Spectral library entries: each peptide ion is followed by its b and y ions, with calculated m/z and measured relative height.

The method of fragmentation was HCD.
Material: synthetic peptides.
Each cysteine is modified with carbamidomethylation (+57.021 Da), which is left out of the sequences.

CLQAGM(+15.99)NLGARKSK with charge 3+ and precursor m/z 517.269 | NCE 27
234.145 : 0.010 y2, 274.122 : 0.260 b2, 402.181 : 0.115 b3, 437.267 : 0.010 y8^2, 473.218 : 0.031 b4, 510.785 : 0.031 y9^2, 539.295 : 0.260 y10^2, 574.814 : 0.583 y11^2,
638.843 : 1.000 y12^2, 646.399 : 0.052 y6, 695.385 : 0.083 y13^2, 702.348 : 0.010 b13^2

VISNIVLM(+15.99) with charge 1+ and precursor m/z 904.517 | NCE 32
166.053 : 0.320 y1, 213.160 : 0.110 b2, 279.137 : 0.550 y2, 300.192 : 0.240 b3, 378.206 : 0.190 y3, 414.235 : 1.000 b4, 491.290 : 0.070 y4, 527.319 : 0.810 b5,
605.333 : 0.030 y5, 626.387 : 0.220 b6

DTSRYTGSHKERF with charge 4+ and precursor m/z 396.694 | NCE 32
166.086 : 0.040 y1, 217.082 : 0.090 b2, 290.166 : 0.030 y4^2, 321.167 : 0.020 y8^3, 322.187 : 0.080 y2, 358.696 : 0.300 y5^2, 402.212 : 0.090 y6^2, 427.555 : 0.090 y10^3,
430.722 : 0.310 y7^2, 451.230 : 0.430 y3, 456.565 : 1.000 y11^3, 460.215 : 0.040 b4, 481.246 : 0.180 y8^2, 490.248 : 0.280 y12^3, 562.778 : 0.080 y9^2, 579.325 : 0.590 y4,
684.344 : 0.020 y11^2, 716.384 : 0.070 y5, 860.437 : 0.020 y7

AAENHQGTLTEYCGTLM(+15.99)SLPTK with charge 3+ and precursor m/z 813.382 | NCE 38
143.081 : 0.100 b2, 147.113 : 0.290 y1, 248.160 : 0.300 y2, 345.213 : 1.000 y3, 458.297 : 0.120 y4, 523.226 : 0.220 b5, 545.329 : 0.090 y5, 651.284 : 0.230 b6,
692.365 : 0.090 y6, 708.306 : 0.160 b7, 738.315 : 0.030 b13^2, 805.449 : 0.040 y7, 809.354 : 0.220 b8, 922.438 : 0.120 b9, 963.518 : 0.050 y9, 1023.485 : 0.040 b10,
1123.549 : 0.030 y10, 1152.528 : 0.140 b11, 1315.591 : 0.050 b12